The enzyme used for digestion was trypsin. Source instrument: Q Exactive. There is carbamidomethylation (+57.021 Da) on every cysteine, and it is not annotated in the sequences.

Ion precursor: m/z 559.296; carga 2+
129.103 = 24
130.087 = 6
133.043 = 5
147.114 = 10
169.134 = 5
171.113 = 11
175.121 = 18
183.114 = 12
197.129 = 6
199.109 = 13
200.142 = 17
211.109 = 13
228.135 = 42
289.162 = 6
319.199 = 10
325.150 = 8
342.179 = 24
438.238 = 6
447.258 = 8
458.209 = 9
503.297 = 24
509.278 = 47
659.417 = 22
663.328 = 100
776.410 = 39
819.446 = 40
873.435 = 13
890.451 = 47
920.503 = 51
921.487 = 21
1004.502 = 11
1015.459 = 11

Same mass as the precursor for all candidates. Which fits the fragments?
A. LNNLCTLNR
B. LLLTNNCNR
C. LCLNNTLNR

A.

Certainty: firm, 99%
Marked peaks:
133.043,Imm-C(cam)
175.121,y(1)
200.142,a(2)
211.109,b(2)-NH3
228.135,b(2)
289.162,y(2)
325.150,b(3)-NH3
342.179,b(3)
438.238,b(4)-NH3
503.297,y(4)
663.328,y(5)
776.410,y(6)
873.435,y(7)-NH3
890.451,y(7)
1004.502,y(8)